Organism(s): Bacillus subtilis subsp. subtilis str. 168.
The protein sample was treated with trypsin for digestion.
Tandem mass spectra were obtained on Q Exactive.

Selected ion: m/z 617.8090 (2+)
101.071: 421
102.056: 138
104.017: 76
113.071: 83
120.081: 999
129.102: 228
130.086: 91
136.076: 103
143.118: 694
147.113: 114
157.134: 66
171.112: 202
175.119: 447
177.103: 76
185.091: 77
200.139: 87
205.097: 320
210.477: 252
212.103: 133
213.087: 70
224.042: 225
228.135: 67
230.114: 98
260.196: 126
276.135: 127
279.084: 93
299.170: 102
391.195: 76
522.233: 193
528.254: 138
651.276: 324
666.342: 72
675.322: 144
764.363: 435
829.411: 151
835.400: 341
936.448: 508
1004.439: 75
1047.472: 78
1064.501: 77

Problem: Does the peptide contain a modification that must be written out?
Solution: No, none to report.

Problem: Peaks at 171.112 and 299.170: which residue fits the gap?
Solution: It works out to 128.058, which fits glutamine (Q) (residue mass 128.059).

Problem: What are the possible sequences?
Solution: GIQTALEMTDR
Match probability: 0.99

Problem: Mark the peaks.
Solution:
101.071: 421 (immonium Q)
102.056: 138 (immonium E)
104.017: 76 (?)
113.071: 83 (?)
120.081: 999 (?)
129.102: 228 (?)
130.086: 91 (?)
136.076: 103 (?)
143.118: 694 (a2)
147.113: 114 (?)
157.134: 66 (?)
171.112: 202 (b2)
175.119: 447 (y1)
177.103: 76 (?)
185.091: 77 (?)
200.139: 87 (?)
205.097: 320 (?)
210.477: 252 (?)
212.103: 133 (internal QT-H2O)
213.087: 70 (?)
224.042: 225 (?)
228.135: 67 (?)
230.114: 98 (internal QT)
260.196: 126 (?)
276.135: 127 (?)
279.084: 93 (?)
299.170: 102 (b3)
391.195: 76 (y3)
522.233: 193 (y4)
528.254: 138 (?)
651.276: 324 (y5)
666.342: 72 (?)
675.322: 144 (?)
764.363: 435 (y6)
829.411: 151 (?)
835.400: 341 (y7)
936.448: 508 (y8)
1004.439: 75 (?)
1047.472: 78 (y9-NH3)
1064.501: 77 (y9)

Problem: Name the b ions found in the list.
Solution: b2 and b3.

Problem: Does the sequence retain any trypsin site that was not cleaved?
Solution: None were missed.